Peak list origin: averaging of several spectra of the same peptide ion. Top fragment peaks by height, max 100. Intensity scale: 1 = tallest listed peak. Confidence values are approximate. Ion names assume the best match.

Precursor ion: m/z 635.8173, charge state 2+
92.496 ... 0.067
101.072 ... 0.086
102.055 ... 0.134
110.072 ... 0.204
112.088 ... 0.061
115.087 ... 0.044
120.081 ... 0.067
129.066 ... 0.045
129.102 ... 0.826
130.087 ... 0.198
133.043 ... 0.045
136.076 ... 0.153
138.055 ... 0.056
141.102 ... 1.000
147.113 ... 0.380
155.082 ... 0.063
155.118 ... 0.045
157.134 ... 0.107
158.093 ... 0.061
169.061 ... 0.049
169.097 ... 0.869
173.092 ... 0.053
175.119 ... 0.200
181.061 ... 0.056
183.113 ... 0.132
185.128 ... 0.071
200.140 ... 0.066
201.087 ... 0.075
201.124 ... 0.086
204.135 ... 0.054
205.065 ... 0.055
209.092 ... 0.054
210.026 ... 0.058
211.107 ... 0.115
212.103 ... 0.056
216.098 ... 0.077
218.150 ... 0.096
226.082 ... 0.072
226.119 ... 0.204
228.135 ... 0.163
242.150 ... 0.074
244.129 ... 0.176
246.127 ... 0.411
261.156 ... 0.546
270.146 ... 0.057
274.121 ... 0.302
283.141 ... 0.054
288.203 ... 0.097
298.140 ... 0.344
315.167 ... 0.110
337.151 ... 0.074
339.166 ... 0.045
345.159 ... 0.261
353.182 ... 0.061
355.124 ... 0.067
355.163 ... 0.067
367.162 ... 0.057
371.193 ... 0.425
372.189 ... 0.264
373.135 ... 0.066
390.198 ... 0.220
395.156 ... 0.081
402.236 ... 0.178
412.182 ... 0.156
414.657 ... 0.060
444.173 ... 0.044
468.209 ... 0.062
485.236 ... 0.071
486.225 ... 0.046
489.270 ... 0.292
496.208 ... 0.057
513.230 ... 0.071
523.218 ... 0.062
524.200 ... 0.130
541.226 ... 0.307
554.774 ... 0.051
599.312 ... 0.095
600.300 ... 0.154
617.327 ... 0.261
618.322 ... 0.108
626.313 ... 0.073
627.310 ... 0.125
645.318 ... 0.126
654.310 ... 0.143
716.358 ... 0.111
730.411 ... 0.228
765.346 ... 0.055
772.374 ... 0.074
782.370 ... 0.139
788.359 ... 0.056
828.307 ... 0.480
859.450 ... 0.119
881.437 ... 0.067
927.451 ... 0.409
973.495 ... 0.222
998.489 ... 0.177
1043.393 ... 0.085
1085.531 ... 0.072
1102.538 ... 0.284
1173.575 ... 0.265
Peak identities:
141.10: a2
169.10: b2
129.10: y1-H2O
261.16: y2
371.19: internal EIQ
147.11: y1
298.14: b3
541.23: b5
489.27: y4
1102.54: y9
1173.58: y10
372.19: y3-H2O
617.33: y5
730.41: y6
973.50: y8
390.20: y3
130.09: y1-NH3
244.13: y2-NH3
228.14: internal QV
412.18: b4
600.30: y5-NH3
654.31: b6
782.37: b7
102.06: imm(E)
524.20: b5-NH3
627.31: p-NH3(2+)
859.45: y7
618.32: y5+i
599.31: y5-H2O
101.07: imm(Q)
395.16: b4-NH3
201.09: internal AE
242.15: internal IQ
626.31: a6
513.23: a5
485.24: internal NEIQ
881.44: b8
355.12: internal ENE-H2O
200.14: internal QV-CO
373.14: internal ENE
523.22: b5-H2O
353.18: internal EIQ-H2O
270.15: a3
765.35: b7-NH3
173.09: internal AE-CO
486.23: internal ENEI
444.17: internal AENE
Peptide matches:
  PAENEIQVENK: near certain, 99%
Modifications: none
Calculated monoisotopic mass: 1269.6201 Da
Intensity explained: 62%
Protein: Quinone oxidoreductase 1 (qorA, P28304)
Residues: 26-36
Order taken from the database: none

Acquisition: Source species: Escherichia coli. Fragmentation was done with HCD.